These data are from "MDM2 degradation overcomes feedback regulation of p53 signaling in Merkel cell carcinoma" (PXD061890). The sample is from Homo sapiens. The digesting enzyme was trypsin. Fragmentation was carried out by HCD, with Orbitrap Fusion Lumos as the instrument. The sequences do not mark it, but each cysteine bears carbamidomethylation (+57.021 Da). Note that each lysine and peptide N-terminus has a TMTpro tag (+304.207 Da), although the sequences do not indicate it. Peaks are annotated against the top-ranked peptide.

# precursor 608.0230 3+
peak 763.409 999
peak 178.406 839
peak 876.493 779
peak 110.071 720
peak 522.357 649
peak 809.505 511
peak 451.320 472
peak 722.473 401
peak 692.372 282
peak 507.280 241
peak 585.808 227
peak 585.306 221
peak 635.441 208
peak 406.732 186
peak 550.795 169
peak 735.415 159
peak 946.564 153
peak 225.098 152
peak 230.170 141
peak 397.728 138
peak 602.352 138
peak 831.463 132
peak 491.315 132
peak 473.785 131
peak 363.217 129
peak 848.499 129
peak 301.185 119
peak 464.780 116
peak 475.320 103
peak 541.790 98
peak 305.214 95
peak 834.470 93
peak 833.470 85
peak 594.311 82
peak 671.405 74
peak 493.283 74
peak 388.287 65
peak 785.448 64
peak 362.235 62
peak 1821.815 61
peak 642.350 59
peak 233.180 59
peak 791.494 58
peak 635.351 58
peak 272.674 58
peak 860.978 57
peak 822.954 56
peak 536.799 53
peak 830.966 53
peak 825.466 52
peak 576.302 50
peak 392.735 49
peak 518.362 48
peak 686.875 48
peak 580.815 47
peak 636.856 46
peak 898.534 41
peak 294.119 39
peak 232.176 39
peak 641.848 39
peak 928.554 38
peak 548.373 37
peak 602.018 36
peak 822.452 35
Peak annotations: 451.320 (y1), 522.357 (y2), 635.441 (y3), 722.473 (y4), 809.505 (y5), 946.564 (y6), 473.785 (y6(2+)), 362.235 (b1), 475.320 (b2), 635.351 (b3), 692.372 (b4), 763.409 (b5), 876.493 (b6), 507.280 (b7(2+)), 550.795 (b8(2+)), 594.311 (b9(2+)), 791.494 (y5-18), 928.554 (y6-18), 464.780 (y6-18(2+)), 541.790 (b8-18(2+)), 585.306 (b9-18(2+)), 641.848 (b10-18(2+)), 735.415 (a5), 848.499 (a6), 602.018 (prec-18(3+)), 225.098 (int HS), 110.071 (H immonium), 305.214 (tag ion), 585.808 (b9-18(2+) M+1), 642.350 (b10-18(2+) M+1)
Best hit: GLCGAIHSSIAK
Probability correct: 0.99
Error: +2.4 ppm; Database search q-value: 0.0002; Source protein: ATP synthase F(1) complex subunit gamma, mitochondrial (ATP5F1C, P36542); Measured neutral mass: 1821.047 Da; Residues the ladder does not order: none